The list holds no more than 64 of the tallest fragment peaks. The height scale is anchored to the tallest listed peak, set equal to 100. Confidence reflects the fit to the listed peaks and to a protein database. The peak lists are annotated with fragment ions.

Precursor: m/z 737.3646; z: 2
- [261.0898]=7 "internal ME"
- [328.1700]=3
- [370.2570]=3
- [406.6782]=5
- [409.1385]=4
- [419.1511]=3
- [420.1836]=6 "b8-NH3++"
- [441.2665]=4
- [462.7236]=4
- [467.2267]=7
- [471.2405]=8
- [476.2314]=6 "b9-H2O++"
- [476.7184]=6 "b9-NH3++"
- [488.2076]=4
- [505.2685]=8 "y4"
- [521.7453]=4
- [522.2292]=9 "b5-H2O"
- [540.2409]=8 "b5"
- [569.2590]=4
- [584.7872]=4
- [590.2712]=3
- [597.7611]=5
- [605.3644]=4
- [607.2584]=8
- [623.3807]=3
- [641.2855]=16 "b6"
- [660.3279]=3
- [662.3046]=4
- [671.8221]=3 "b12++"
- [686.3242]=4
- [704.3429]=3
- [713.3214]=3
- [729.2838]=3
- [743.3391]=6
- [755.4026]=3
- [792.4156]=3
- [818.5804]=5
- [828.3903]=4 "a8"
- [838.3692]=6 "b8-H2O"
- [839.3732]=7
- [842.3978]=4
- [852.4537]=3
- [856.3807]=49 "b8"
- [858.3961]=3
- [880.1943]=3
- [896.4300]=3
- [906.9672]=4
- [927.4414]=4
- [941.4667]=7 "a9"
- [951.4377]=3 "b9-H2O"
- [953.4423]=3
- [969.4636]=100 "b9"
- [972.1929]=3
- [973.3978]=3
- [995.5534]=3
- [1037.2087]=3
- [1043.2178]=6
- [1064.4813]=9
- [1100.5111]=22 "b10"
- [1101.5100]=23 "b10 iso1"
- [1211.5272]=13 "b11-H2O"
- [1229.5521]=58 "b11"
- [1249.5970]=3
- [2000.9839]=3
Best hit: DSHSLTTNIMEIL
Est. probability: 99%
Lower-ranked matches: nothing close
PTMs: none | Formula: C62H104N16O23S | Cleavages seen: 7 of 12 | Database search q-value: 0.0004 | Protein match: Fibrinogen alpha chain (FGA, P02671) | Taxon: Homo sapiens | Peptide ends: one end was not made by the enzyme | Stretches of unproven order: D1-L5, T7-N8

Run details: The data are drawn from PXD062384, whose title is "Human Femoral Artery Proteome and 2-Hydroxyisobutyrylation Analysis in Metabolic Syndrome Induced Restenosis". The sample analysed here came from Homo sapiens. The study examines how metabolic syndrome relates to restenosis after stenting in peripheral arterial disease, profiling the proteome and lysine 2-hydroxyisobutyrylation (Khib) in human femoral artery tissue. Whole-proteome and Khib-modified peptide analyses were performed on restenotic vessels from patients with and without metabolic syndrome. The digest was prepared with trypsin. MS/MS acquired on timsTOF Pro. Charge deconvolution was applied to those fragments whose charge was readable.